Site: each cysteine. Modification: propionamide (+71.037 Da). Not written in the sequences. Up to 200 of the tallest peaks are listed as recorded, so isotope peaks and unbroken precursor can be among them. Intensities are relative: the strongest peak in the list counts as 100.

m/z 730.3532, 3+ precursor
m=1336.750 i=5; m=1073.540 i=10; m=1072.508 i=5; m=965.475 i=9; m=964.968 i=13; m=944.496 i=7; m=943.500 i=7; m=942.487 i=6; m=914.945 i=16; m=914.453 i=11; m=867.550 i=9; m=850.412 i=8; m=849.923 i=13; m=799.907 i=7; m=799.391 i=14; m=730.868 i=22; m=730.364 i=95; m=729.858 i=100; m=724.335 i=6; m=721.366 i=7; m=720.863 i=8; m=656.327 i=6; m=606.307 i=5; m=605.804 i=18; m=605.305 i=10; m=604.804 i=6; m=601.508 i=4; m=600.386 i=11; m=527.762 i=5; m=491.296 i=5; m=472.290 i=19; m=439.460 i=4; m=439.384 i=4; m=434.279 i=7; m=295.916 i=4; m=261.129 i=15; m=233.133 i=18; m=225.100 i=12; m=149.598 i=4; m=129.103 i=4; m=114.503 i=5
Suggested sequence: M[Oxidation]LTETGEEEGDNPAVKPVTR (90%)
Modifications: oxidation on M1
Calculated mass: 2188.0318 Da
Precursor error: +2.7 ppm
Intensity explained: 28%
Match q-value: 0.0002
Protein: DNA-directed RNA polymerase subunit omega (rpoZ, A0A1M6BQE5)
Residues: 29-48
Ions assigned:
| m/z | ion |
|---|---|
| 472.290 | y4 |
| 233.133 | a2 |
| 261.129 | b2 |
| 799.391 | y15++ |
| 849.923 | y16++ |
| 964.968 | y18++ |
| 600.386 | y5 |
| 914.453 | y17++ |
| 965.475 | y18++ iso1 |
| 867.550 | y8 |
| 434.279 | y8++ |
| 724.335 | parent-H2O+++ |
| 491.296 | y9++ |

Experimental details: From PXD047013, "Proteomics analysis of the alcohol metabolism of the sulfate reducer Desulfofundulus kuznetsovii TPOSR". The sample originates from Desulfofundulus sp. TPOSR. Sample conditions: strain: TPOSR (DSM 110707); genome: GCF_011393055.1; material: cells; treatment: lactate (20 mM) as electron donor; time: mid-exponential phase. Peptides were generated by digestion with trypsin. The fragmentation method was HCD, and the measurements were made on Orbitrap Exploris 480.